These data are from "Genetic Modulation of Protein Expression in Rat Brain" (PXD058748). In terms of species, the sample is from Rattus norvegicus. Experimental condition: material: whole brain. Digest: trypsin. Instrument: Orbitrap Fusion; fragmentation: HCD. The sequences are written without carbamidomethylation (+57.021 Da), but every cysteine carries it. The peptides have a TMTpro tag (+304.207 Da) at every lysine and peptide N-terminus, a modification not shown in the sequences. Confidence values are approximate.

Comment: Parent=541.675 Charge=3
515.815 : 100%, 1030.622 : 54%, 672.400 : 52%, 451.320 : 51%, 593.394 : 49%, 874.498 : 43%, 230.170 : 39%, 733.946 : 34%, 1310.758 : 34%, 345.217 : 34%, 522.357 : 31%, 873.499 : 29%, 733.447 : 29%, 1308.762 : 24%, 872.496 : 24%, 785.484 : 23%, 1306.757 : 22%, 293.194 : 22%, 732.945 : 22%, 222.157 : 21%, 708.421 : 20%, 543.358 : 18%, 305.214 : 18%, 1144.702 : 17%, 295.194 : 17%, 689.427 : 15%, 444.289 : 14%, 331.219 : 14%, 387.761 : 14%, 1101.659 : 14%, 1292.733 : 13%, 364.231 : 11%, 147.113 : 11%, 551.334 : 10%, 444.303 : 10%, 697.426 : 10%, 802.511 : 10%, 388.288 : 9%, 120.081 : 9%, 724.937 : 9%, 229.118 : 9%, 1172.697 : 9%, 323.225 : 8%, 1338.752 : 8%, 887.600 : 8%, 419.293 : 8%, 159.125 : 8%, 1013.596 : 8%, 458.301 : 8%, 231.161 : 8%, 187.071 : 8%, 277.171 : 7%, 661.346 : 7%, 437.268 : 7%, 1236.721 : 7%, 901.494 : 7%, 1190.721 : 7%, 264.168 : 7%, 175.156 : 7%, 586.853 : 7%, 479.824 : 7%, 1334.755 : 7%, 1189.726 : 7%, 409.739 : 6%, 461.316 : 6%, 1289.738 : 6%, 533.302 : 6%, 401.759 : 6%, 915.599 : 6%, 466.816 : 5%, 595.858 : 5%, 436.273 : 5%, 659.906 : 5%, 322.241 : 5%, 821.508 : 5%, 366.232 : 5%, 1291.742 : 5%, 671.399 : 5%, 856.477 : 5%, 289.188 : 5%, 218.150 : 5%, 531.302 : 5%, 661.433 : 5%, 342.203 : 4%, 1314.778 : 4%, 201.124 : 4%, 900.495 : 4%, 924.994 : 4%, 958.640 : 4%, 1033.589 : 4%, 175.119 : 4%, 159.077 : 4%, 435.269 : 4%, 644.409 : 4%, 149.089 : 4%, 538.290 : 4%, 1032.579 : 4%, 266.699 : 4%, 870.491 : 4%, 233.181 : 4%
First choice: RVELLDAAK
Confidence: firm
Could also be: none
PTMs: only the fixed ones
Calculated mass: 1622.0012 Da
Matched intensity: 46%
Bonds covered: 7 of 8
Species: Rattus norvegicus
Observed mass: 1622.003 Da
Residues the ladder does not order: V2-E3
Fragment annotation: 515.82 b6^2 | 1030.62 b6 | 672.40 b3-17 | 451.32 y1 | 593.39 y3 | 345.22 b3^2 | 522.36 y2 | 785.48 b4-17 | 708.42 y4 | 543.36 b2-17 | 305.21 whole tag | 1144.70 a8 | 689.43 b3 | 1101.66 b7 | 551.33 b7^2 | 802.51 b4 | 229.12 int(VE) | 1172.70 b8 | 887.60 a5 | 1013.60 b6-17 | 458.30 b5^2 | 231.16 b1^2 | 187.07 int(DA) | 586.85 b8^2 | 461.32 b1 | 401.76 b4^2 | 915.60 b5 | 821.51 y5 | 661.43 a3 | 342.20 int(VEL) | 201.12 int(VE-28) | 159.08 int(DA-28)